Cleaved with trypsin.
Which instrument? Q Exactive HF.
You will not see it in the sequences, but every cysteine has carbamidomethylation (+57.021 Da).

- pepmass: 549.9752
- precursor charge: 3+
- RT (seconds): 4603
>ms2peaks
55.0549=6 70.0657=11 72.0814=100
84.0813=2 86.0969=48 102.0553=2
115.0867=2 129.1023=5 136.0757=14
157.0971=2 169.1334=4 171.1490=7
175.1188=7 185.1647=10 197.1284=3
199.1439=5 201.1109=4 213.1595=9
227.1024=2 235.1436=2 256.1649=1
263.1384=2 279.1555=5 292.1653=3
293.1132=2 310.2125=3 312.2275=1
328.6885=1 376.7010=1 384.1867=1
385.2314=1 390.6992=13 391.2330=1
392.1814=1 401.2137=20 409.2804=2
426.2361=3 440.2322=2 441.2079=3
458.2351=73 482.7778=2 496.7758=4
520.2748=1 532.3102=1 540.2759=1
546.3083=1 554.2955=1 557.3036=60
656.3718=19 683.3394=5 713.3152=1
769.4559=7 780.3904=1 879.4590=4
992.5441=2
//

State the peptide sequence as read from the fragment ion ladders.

Precursor neutral mass is 1646.904 Da (m/z 549.9752, charge state 3+).

Here is the y series, read from the C-terminus and starting from water plus a proton (19.018):
y1 175.1188: +156.1010 = R
y3 401.2137: +226.0949 = tentatively E + P, order unknown
y4 458.2351: +57.0214 = G
y5 557.3036: +99.0685 = V
y6 656.3718: +99.0682 = V
y7 769.4559: +113.0841 = L/I
The last y ion falls 878.46 short of MH+, which corresponds to a gap, not read here

b ladder, starting at 1.007 for a proton, read from the N-terminus:
b2 292.1653: +291.1580 = tentatively K + Y, order unknown
b3 391.2330: +99.0677 = V
b4 554.2955: +163.0625 = Y
b5 683.3394: +129.0439 = E
b6 780.3904: +97.0510 = P
b7 879.4590: +99.0686 = V
b8 992.5441: +113.0851 = L/I

That gives [291.1580 Da]VYEPVLVVG[226.0949 Da]R; these steps do not settle the rest. Leu and Ile weigh the same, so both are written L.

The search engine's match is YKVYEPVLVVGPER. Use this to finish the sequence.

Gap 291.1580 -> YK (291.158)
Gap 226.0949 -> PE (226.095)
Total: 1646.903 Da calculated, 1646.904 Da from the precursor.

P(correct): 99%
Matched peaks: 72.0814: immonium V | 458.2351: y4+ | 557.3036: y5+ | 86.0969: immonium L/I | 401.2137: y3+ | 656.3718: y6+ | 136.0757: immonium Y | 390.6992: b6++ | 70.0657: immonium P | 185.1647: VL-CO internal | 213.1595: VL internal | 769.4559: y7+ | 175.1188: y1+ | 171.1490: VV-CO internal | 129.1023: VG-CO internal | 279.1555: y5++ | 683.3394: b5+ | 199.1439: VV internal | 169.1334: PV-CO internal | 879.4590: b7+ | 201.1109: y3++ | 496.7758: b8++ | 197.1284: PV internal | 310.2125: PVL internal | 292.1653: b2+ | 441.2079: y4-NH3+ | 293.1132: YE internal | 157.0971: VG internal | 84.0813: immonium K-NH3 | 440.2322: b7++ | 992.5441: b8+ | 263.1384: VY internal | 409.2804: PVLV internal | 235.1436: VY-CO internal | 102.0553: immonium E | 227.1024: EP internal | 780.3904: b6+ | 392.1814: VYE internal | 546.3083: b9++ | 384.1867: y3-NH3+ | 554.2955: b4+ | 385.2314: y7++ | 540.2759: y5-NH3+ | 312.2275: VLV internal | 391.2330: b3+ | 328.6885: y6++ | 520.2748: KVYE internal | 256.1649: VVG internal